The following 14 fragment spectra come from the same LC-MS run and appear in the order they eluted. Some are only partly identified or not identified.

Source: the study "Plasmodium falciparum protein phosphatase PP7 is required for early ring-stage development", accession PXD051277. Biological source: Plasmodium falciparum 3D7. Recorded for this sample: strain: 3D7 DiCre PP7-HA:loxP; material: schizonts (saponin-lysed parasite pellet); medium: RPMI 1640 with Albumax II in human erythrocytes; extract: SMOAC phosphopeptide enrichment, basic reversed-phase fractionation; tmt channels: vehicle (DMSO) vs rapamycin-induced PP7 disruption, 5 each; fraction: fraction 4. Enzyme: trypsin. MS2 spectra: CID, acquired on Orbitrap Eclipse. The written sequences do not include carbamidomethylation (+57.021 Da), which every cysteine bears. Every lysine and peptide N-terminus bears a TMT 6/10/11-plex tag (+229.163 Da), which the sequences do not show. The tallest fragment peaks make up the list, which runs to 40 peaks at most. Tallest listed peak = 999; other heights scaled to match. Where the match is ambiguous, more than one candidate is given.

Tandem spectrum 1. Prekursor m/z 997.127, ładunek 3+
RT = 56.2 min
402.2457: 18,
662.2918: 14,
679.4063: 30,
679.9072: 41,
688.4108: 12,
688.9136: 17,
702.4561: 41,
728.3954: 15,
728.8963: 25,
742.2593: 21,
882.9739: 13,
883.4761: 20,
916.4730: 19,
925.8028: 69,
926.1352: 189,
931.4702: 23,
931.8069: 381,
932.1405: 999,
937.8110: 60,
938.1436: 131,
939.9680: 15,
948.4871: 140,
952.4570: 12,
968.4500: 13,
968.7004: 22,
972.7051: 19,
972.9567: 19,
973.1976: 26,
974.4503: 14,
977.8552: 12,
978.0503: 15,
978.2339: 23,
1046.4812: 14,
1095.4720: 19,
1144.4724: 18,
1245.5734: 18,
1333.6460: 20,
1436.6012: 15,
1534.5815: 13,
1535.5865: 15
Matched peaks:
402.2457,y3
679.4063,b6-H3PO4²⁺
679.9072,b6-H3PO4²⁺ 13C
702.4561,b2
728.3954,b6²⁺
728.8963,b6²⁺ 13C
882.9739,b9-H3PO4²⁺
883.4761,b9-H3PO4²⁺ 13C
1095.4720,y16-H3PO4²⁺
1245.5734,b15-H3PO4²⁺
1436.6012,y12-H3PO4
1534.5815,y12
1535.5865,y12 13C
Likeliest peptide: KDNKS(ph)DYEN(deam)S(ph)EANEDNIR
How sure: unlikely, 25%
Next best: KDNKS(ph)DYENS(ph)EANEDNIR with an M+1 precursor - unlikely, 20%; KDNKS(ph)DYENS(ph)EAN(deam)EDNIR - unlikely, 15%
Deamidation and a 13C precursor both add about 1 Da.

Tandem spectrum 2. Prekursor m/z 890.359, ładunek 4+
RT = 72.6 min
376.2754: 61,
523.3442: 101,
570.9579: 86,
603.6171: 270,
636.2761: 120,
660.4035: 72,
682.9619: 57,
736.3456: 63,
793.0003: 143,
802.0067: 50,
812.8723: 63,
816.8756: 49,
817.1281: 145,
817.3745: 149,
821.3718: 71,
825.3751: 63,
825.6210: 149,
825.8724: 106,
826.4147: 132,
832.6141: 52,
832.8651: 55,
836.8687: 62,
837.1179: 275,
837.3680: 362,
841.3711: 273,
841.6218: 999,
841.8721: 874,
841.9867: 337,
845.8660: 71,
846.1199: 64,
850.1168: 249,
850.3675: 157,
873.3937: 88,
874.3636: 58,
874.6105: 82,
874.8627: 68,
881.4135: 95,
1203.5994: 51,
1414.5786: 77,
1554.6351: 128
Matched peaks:
376.2754,y1
523.3442,y2
636.2761,y13³⁺
660.4035,y3
736.3456,b4
874.3636,prec-CH4SO⁴⁺
874.6105,prec-CH4SO⁴⁺ 13C
874.8627,prec-CH4SO⁴⁺ 13C2
1414.5786,b10
1554.6351,b12-H3PO4
Likeliest peptide: NYNDM(ox)STNNDGT(ph)PRS(ph)AAS(ph)EECVHFK
How sure: possible, 55%
Next best: NYNDM(ox)S(ph)TNNDGTPRS(ph)AAS(ph)EECVHFK - unlikely, 5%; NYNDM(ox)S(ph)TNNDGT(ph)PRSAAS(ph)EECVHFK - unlikely, 5%; NYNDM(ox)S(ph)TNNDGT(ph)PRS(ph)AASEECVHFK - unlikely, 5%
The doubt is over which residue is modified.

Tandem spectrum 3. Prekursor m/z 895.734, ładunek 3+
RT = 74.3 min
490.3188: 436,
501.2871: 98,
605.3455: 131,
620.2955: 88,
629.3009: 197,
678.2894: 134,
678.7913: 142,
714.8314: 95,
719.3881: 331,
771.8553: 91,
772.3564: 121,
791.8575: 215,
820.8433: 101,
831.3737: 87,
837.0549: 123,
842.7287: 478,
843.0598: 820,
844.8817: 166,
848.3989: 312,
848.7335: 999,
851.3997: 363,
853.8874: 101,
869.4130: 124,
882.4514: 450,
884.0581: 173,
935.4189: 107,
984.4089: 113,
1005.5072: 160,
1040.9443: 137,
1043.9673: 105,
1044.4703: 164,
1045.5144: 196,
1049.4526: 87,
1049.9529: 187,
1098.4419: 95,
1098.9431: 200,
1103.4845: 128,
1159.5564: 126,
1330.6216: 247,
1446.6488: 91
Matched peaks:
490.3188,y2
501.2871,b3-H3PO4
605.3455,y3
629.3009,b9-H3PO4²⁺
678.2894,b9²⁺
678.7913,b9²⁺ 13C
714.8314,b11-H3PO4²⁺
719.3881,y4
771.8553,b12-H3PO4²⁺
772.3564,b12-H3PO4²⁺ 13C
791.8575,y11²⁺
820.8433,b12²⁺
882.4514,y5
1005.5072,b7-H3PO4
1043.9673,y15²⁺
1044.4703,y15²⁺ 13C
1045.5144,y6
1049.4526,b16-H3PO4²⁺
1049.9529,b16-H3PO4²⁺ 13C
1098.4419,b16²⁺
1098.9431,b16²⁺ 13C
1103.4845,b7
1159.5564,y7
1330.6216,y9
Likeliest peptide: TTS(ph)FELDHN(deam)GNNYYNDNK
How sure: probable, 90%
Next best: none
Modifications: phosphorylation on S3 and deamidation on N9; Theoretical neutral mass: 2684.1798 Da; Bonds covered: 9 of 17; Order taken from the database: T1-S3, F4-D7, H8-N9, G10-N11, N17-K18

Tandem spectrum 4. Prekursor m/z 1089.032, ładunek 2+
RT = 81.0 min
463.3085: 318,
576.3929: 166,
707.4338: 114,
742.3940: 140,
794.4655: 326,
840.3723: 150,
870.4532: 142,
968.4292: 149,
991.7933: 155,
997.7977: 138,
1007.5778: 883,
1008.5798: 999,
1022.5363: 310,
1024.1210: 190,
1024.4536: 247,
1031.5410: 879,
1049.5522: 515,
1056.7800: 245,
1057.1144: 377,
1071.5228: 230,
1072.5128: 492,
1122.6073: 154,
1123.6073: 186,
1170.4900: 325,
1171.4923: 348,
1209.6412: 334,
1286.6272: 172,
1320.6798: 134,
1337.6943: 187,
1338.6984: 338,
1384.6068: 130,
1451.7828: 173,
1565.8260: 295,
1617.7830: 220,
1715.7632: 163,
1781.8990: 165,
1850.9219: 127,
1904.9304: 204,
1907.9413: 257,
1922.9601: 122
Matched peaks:
463.3085,y2
576.3929,y3
707.4338,y4
742.3940,b5-H3PO4
794.4655,y5
840.3723,b5
870.4532,b6-H3PO4
968.4292,b6
1007.5778,y7
1008.5798,y7 13C
1072.5128,b8-H3PO4
1122.6073,y8
1123.6073,y8 13C
1170.4900,b8
1171.4923,b8 13C
1209.6412,y9
1320.6798,y10-NH3
1337.6943,y10
Likeliest peptide: S(ph)SENIQSN(deam)NVSMISK
How sure: probable, 85%
Next best: none
Modifications: phosphorylation on S1 and deamidation on N8; Theoretical neutral mass: 2176.0489 Da; Bonds covered: 8 of 14; Order taken from the database: S1-I5, N9-V10, S14-K15

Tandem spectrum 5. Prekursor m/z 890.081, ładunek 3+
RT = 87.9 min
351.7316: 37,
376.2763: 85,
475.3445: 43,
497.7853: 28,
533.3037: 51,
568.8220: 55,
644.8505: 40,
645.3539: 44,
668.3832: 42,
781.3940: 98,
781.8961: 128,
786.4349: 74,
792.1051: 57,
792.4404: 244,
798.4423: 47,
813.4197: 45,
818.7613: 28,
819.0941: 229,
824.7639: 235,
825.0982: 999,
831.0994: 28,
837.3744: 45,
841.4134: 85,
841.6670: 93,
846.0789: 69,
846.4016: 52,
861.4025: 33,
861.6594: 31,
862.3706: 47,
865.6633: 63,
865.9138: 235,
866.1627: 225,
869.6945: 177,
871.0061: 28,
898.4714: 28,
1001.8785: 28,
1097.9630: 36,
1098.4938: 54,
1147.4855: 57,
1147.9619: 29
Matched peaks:
351.7316,b2²⁺
376.2763,y1
475.3445,y2
497.7853,b4²⁺
533.3037,b5²⁺
568.8220,b6²⁺
Likeliest peptide: KDEYAAS(ph)TNNS(ph)S(ph)NLVK
How sure: unlikely, 35%
Next best: KDEYAAST(ph)NNS(ph)S(ph)NLVK - unlikely, 25%; KDEYAAS(ph)T(ph)NNS(ph)SNLVK - unlikely, 15%; KDEYAAS(ph)T(ph)NNSS(ph)NLVK - unlikely, 10%
The doubt is over which residue is modified.

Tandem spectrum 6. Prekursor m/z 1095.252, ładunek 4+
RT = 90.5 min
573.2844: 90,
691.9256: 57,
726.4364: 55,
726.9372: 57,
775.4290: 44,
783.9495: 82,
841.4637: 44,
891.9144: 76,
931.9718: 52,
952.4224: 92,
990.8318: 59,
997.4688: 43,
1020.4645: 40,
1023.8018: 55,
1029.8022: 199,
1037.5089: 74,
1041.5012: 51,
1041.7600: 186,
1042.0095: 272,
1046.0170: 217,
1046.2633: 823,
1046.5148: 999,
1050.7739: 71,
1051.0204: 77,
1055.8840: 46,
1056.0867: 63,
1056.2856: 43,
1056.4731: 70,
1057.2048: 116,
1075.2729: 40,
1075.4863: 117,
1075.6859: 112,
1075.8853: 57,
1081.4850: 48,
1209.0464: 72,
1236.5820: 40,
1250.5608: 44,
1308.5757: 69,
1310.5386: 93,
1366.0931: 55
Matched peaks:
573.2844,b3
691.9256,y8²⁺
726.4364,y9-H3PO4²⁺
726.9372,y9-H3PO4²⁺ 13C
775.4290,y9²⁺
783.9495,y10-H3PO4²⁺
841.4637,y11-H3PO4²⁺
891.9144,b11²⁺
931.9718,y12-H3PO4²⁺
952.4224,b6
1020.4645,b13²⁺
1209.0464,b16²⁺
1250.5608,b17-H3PO4²⁺
1310.5386,b9
Likeliest peptide: NNDTYDDQDKDEQYVDT(ph)DDS(ph)FSLSNTKK with an M+1 precursor
How sure: possible, 55%
Next best: NNDTYDDQDKDEQYVDT(ph)DDSFSLS(ph)NTKK with an M+1 precursor - unlikely, 10%; NNDTYDDQDKDEQYVDT(ph)DDSFS(ph)LSNTKK with an M+1 precursor - unlikely, 10%; NNDTYDDQDKDEQYVDT(ph)DDSFSLSNT(ph)KK with an M+1 precursor - unlikely, 10%
The doubt is over which residue is modified.

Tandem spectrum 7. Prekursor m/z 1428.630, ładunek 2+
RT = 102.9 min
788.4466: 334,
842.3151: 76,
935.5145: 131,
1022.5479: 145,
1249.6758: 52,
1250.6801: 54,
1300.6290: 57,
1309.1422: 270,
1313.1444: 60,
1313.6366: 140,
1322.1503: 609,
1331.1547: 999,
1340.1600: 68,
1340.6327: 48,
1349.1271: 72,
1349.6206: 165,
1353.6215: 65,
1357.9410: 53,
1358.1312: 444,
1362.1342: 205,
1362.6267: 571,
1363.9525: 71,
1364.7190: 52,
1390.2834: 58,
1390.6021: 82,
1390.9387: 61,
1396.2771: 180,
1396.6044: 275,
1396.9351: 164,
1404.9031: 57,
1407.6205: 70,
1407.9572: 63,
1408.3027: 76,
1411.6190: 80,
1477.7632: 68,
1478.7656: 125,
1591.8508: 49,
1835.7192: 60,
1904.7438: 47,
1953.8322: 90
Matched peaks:
788.4466,y5
842.3151,b5
935.5145,y6
1022.5479,y7
1249.6758,y9
1250.6801,y9 13C
1477.7632,y11
Likeliest peptide: NT(ph)SN(deam)DS(ph)EQINNNLSFPNSNK
How sure: unlikely, 30%
Next best: N(deam)T(ph)SNDS(ph)EQINNNLSFPNSNK - unlikely, 25%; NT(ph)SNDS(ph)EQINN(deam)NLSFPNSNK - unlikely, 20%

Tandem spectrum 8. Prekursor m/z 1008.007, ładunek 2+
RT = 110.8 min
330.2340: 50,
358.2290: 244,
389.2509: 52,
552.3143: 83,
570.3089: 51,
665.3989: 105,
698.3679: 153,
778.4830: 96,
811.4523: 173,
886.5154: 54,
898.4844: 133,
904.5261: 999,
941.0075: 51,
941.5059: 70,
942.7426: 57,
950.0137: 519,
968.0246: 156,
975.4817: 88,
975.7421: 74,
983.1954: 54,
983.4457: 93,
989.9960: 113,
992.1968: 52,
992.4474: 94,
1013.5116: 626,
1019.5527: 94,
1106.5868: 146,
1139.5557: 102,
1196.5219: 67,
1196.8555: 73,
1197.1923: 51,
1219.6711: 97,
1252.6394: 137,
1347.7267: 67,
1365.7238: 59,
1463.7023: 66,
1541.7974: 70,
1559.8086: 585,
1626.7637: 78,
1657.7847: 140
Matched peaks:
330.2340,a1
358.2290,b1
389.2509,y3
552.3143,y4
665.3989,y5
698.3679,b4
778.4830,y6
811.4523,b5
898.4844,b6
904.5261,y8-H3PO4
1013.5116,b7
1019.5527,y9-H3PO4
1106.5868,y10-H3PO4
1139.5557,b9-H3PO4
1219.6711,y11-H3PO4
1252.6394,b10-H3PO4
1365.7238,b11-H3PO4
1463.7023,b11
1559.8086,y14-H3PO4
1626.7637,b12
1657.7847,y14
Likeliest peptide: QPNEISN(deam)GS(ph)ILYTLR
How sure: probable, 90%
Next best: none
Modifications: deamidation on N7 and phosphorylation on S9; Theoretical neutral mass: 2013.9975 Da; Bonds covered: 9 of 14; Order taken from the database: P2-E4, G8-S9, T13-R15

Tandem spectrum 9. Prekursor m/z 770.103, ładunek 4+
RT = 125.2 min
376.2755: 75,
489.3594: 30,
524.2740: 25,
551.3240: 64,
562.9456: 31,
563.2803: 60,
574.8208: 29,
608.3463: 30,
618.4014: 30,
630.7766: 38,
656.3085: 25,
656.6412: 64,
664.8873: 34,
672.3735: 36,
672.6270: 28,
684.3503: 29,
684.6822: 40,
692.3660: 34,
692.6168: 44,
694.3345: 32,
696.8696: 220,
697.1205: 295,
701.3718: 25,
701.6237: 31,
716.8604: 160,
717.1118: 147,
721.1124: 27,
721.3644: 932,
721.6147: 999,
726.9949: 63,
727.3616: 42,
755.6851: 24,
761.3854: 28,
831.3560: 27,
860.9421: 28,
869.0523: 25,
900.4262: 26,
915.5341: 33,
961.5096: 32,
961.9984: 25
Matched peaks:
376.2755,y1
489.3594,y2
524.2740,b7-H3PO4²⁺
618.4014,y3
630.7766,b8²⁺
900.4262,y5
915.5341,y6-H3PO4
Likeliest peptide: NDRS(ph)YSLDS(ph)KS(ph)IIS(ph)DELK
How sure: possible, 40%
Next best: NDRSYS(ph)LDS(ph)KS(ph)IIS(ph)DELK - unlikely, 35%
The doubt is over which residue is modified.

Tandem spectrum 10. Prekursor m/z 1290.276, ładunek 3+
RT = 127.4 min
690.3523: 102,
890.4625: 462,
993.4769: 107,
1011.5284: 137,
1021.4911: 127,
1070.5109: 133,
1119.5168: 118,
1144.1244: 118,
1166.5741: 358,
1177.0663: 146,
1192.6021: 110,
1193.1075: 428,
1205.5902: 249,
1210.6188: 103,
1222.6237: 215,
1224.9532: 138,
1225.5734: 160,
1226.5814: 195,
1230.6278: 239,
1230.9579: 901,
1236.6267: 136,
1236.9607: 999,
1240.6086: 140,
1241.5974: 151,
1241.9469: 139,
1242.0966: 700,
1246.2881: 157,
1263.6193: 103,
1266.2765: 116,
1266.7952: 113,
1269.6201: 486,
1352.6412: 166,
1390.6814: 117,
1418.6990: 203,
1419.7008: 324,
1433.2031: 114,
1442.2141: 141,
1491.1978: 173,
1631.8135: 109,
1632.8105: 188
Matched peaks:
1205.5902,y8
1225.5734,b17²⁺
1236.6267,b7-H2O
1418.6990,y10
1419.7008,y10 13C
1631.8135,y12
1632.8105,y12 13C
Likeliest peptide: KGDNTS(ph)LSDMEEEYVNVNVNVNDEEEK with an M+1 precursor
How sure: unlikely, 20%
Next best: KGDNTSLS(ph)DMEEEYVNVNVNVNDEEEK with an M+1 precursor - unlikely, 20%; KGDNT(ph)SLSDMEEEYVNVNVNVNDEEEK with an M+1 precursor - unlikely, 10%; KGDNTSLSDMEEEY(ph)VNVNVNVNDEEEK with an M+1 precursor - unlikely, 10%
The doubt is over which residue is modified.

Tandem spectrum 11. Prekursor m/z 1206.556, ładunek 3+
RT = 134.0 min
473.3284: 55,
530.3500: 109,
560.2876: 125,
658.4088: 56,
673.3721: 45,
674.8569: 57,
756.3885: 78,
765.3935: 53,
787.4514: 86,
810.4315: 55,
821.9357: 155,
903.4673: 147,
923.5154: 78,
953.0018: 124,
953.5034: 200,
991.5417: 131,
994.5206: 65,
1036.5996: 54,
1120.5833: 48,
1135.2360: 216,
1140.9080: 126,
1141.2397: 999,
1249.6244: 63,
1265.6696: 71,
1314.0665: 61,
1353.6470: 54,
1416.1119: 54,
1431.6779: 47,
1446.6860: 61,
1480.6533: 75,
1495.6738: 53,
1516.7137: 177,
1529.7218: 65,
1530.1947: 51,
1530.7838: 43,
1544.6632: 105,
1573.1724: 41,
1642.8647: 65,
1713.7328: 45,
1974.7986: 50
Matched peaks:
473.3284,y2
530.3500,y3
560.2876,b3
658.4088,y4
673.3721,b4
674.8569,b10-H2O²⁺
756.3885,b11-H2O²⁺
765.3935,b11²⁺
787.4514,y5
810.4315,b5
821.9357,b12²⁺
903.4673,b13²⁺
923.5154,b6
953.0018,b14²⁺
953.5034,b14²⁺ 13C
991.5417,y7
994.5206,b15-H3PO4²⁺
1036.5996,b7
1120.5833,y8
1249.6244,y9
1265.6696,b9
1642.8647,b12
1974.7986,y14
Likeliest peptide: SQDIHILNDTYLYVT(ph)S(ph)DEEGFEQGPK with an M+1 precursor
How sure: confident, 99%
Next best: none
Modifications: phosphorylation on T15 and phosphorylation on S16; Theoretical neutral mass: 3615.6465 Da; Bonds covered: 17 of 25; Order taken from the database: S1-D3, N8-D9, T10-Y11, T15-D17, G20-F21, P25-K26

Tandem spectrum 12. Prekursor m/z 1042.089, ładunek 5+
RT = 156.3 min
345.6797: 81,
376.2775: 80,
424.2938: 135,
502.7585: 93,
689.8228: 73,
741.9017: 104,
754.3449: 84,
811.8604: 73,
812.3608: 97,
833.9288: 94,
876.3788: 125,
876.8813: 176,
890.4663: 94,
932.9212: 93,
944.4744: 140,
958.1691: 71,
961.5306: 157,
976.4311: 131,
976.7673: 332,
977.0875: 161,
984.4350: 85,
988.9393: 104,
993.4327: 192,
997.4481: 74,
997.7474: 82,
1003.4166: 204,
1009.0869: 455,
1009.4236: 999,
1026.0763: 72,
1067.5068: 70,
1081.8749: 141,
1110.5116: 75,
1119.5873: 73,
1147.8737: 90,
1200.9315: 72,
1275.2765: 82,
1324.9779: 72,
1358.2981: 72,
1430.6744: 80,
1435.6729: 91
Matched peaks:
345.6797,b4²⁺
376.2775,y1
424.2938,y3²⁺
502.7585,b7²⁺
689.8228,b10²⁺
741.9017,y8²⁺
754.3449,b11²⁺
811.8604,b12²⁺
812.3608,b12²⁺ 13C
833.9288,y10-H3PO4²⁺
876.3788,b13²⁺
876.8813,b13²⁺ 13C
890.4663,b6
932.9212,b14²⁺
988.9393,b15-NH3²⁺
997.4481,b15²⁺
Likeliest peptide: GHEHLSNMNEEDEIENEIKDDNFELS(ph)DENYNDNKK with an M+2 precursor
How sure: likely, 80%
Next best: none

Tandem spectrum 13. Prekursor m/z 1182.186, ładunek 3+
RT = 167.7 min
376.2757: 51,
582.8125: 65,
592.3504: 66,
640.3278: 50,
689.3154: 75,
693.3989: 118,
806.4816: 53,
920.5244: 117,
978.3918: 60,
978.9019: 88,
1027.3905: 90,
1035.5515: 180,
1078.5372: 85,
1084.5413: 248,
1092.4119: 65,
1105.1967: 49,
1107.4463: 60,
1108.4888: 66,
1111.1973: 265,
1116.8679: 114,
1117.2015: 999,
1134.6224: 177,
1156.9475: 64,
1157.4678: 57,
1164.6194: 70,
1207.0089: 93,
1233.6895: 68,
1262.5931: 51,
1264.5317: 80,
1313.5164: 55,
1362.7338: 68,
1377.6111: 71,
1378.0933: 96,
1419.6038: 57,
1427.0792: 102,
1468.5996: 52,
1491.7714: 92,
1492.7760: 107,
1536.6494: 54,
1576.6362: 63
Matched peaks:
376.2757,y1
582.8125,b6-H3PO4²⁺
592.3504,y3
640.3278,b7-H3PO4²⁺
689.3154,b7²⁺
693.3989,y4
806.4816,y5
920.5244,y6
1027.3905,b12²⁺
1035.5515,y7
1107.4463,b14-H3PO4²⁺
1134.6224,y8
1164.6194,b6-H3PO4
1233.6895,y9
1262.5931,b6
1362.7338,y10
1377.6111,b7
1468.5996,b20-NH3²⁺
1491.7714,y11
1492.7760,y11 13C
1576.6362,b22-NH3²⁺
Likeliest peptide: KNS(ph)NT(ph)VDS(ph)S(ph)ENVEEVVDNLTSEK
How sure: probable, 95%
Next best: none
Modifications: phosphorylation on S3, phosphorylation on T5, phosphorylation on S8 and phosphorylation on S9; Theoretical neutral mass: 3543.5318 Da; Bonds covered: 12 of 22; Order taken from the database: K1-V6, S8-V12, S21-E22

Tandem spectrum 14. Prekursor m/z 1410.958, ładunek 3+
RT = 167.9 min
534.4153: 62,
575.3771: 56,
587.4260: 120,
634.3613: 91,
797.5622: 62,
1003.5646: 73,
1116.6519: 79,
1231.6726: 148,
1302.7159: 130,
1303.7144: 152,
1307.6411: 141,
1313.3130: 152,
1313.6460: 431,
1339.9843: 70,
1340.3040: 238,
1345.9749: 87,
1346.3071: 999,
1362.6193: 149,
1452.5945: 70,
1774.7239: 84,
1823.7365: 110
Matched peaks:
587.4260,b1
634.3613,y3
797.5622,b3
1003.5646,y6
1116.6519,y7
1231.6726,y8
1302.7159,y9
1303.7144,y9 13C
Likeliest peptide: KPLS(ph)IEESFENS(ph)EES(ph)EES(ph)VADIQQLEEK
How sure: unlikely, 20%
Next best: KPLS(ph)IEES(ph)FENS(ph)EES(ph)EESVADIQQLEEK - unlikely, 15%; KPLS(ph)IEES(ph)FENSEES(ph)EES(ph)VADIQQLEEK - unlikely, 15%; KPLS(ph)IEES(ph)FENS(ph)EESEES(ph)VADIQQLEEK - unlikely, 15%
The doubt is over which residue is modified.